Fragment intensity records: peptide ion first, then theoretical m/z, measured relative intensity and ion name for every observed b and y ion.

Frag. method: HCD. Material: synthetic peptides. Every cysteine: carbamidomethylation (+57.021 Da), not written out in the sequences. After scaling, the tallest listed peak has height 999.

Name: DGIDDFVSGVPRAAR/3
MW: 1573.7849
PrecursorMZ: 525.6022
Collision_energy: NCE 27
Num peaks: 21
173.0557 28 b2
175.1190 10 y1
285.6772 12 y5^2
286.1397 67 b3
317.1932 2 y3
335.2114 6 y6^2
363.7221 30 y7^2
401.1667 27 b4
407.2381 123 y8^2
456.7723 174 y9^2
516.1936 9 b5
530.3065 204 y10^2
570.3470 3 y5
587.8200 259 y11^2
645.3335 999 y12^2
663.2620 5 b6
701.8755 37 y13^2
730.3862 6 y14^2
762.3304 2 b7
813.4689 1 y8
849.3625 1 b8

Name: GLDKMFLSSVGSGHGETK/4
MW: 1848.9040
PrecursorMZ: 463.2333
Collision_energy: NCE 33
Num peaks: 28
147.1128 289 y1
171.1128 165 b2
248.1605 357 y2
286.1397 108 b3
286.1454 108 y5^2
314.6561 63 y6^2
349.1685 26 y11^3
358.1721 123 y7^2
377.2031 20 y3
386.6828 647 y8^2
414.2347 79 b4
434.2245 270 y4
436.2170 385 y9^2
479.7331 178 y10^2
523.2491 278 y11^2
545.2752 247 b5
579.7911 20 y12^2
628.3049 204 y6
653.3253 18 y13^2
692.3436 649 b6
715.3369 169 y7
772.3584 999 y8
805.4277 101 b7
871.4268 130 y9
892.4597 21 b8
958.4589 31 y10
1045.4908 51 y11
1158.5750 18 y12

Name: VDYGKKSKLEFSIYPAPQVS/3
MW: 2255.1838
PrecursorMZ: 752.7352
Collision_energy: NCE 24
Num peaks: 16
106.0499 10 y1
205.1183 155 y2
333.1768 10 y3
430.2296 251 y4
598.3195 50 y6
648.3533 37 b11^2
691.3774 19 b6
691.8694 18 b12^2
748.4114 74 b13^2
761.3828 15 y7
829.9431 274 b14^2
878.4694 41 b15^2
913.9880 999 b16^2
962.5144 38 b17^2
1026.5437 540 b18^2
1076.0779 19 b19^2

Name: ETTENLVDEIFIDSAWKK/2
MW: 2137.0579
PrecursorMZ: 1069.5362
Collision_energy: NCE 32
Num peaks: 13
147.1128 222 y1
275.2078 220 y2
461.1878 156 b4
619.3562 465 y5
688.3148 228 b6
734.3832 355 y6
847.4672 229 y7
902.4102 235 b8
994.5356 577 y8
1107.6198 191 y9
1236.6624 263 y10
1351.6892 999 y11
1450.7577 837 y12

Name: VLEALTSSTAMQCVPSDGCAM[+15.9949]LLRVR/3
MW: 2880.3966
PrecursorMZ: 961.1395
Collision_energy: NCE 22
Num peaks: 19
213.1598 298 b2
342.2024 149 b3
413.2395 287 b4
526.3235 238 b5
546.2943 34 y9^2
627.3712 114 b6
695.8501 282 y12^2
825.3997 93 y14^2
889.4290 122 y15^2
954.9492 190 y16^2
990.4677 219 y17^2
1040.9916 201 y18^2
1084.5076 371 y19^2
1091.5812 44 y9
1128.0236 480 y20^2
1178.5475 999 y21^2
1235.0895 300 y22^2
1270.6080 237 y23^2
1335.1293 296 y24^2

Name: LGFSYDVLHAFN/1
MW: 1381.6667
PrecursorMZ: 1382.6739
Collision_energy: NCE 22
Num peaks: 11
488.2252 506 y4
601.3093 255 y5
700.3777 149 y6
782.3719 50 b7
815.4046 64 y7
895.4560 94 b8
978.4680 41 y8
1032.5149 691 b9
1065.5000 25 y9
1103.5520 999 b10
1250.6205 786 b11

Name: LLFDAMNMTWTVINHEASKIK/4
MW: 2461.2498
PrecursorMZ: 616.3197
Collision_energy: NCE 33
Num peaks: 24
147.1128 217 y1
227.1754 512 b2
260.1969 159 y2
406.7349 76 y7^2
463.7563 126 y8^2
489.2708 64 b4
520.2984 262 y9^2
546.3610 113 y5
560.3079 158 b5
569.8326 335 y10^2
620.3564 755 y11^2
675.4036 85 y6
713.3961 999 y12^2
763.9199 602 y13^2
805.3913 235 b7
812.4625 181 y7
829.4402 180 y14^2
886.4616 212 y15^2
926.5054 259 y8
936.4318 74 b8
1039.5895 212 y9
1045.0139 72 y18^2
1138.6578 57 y10
1239.7056 92 y11

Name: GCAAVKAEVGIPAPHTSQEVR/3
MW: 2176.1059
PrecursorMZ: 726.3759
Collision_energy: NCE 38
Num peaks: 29
175.1190 275 y1
218.0594 264 b2
266.1479 16 y4^2
274.1874 418 y2
289.0965 617 b3
360.1336 441 b4
428.7172 374 y7^2
459.2020 140 b5
477.2436 437 y8^2
512.7621 47 y9^2
531.2885 47 y4
561.2885 119 y10^2
587.2970 55 b6
618.3206 330 y5
658.3341 132 b7
719.3682 839 y6
787.3767 116 b8
856.4272 328 y7
886.4451 49 b9
943.4666 191 b10
953.4799 778 y8
1024.5171 177 y9
1056.5507 95 b11
1121.5698 999 y10
1234.6538 23 y11
1291.6753 89 y12
1390.7438 31 y13
1519.7864 16 y14
1590.8235 23 y15

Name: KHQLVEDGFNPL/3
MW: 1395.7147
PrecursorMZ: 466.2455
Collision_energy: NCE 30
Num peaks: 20
132.1019 275 y1
229.1547 999 y2
254.1555 19 b4^2
266.1612 54 b2
303.6897 40 b5^2
343.1976 18 y3
368.2110 20 b6^2
394.2197 66 b3
425.7245 55 b7^2
454.2352 231 b8^2
507.3038 95 b4
527.7695 287 b9^2
584.7909 602 b10^2
606.3722 121 b5
633.3173 36 b11^2
735.4148 68 b6
850.4418 53 b7
907.4632 211 b8
1054.5316 151 b9
1168.5746 17 b10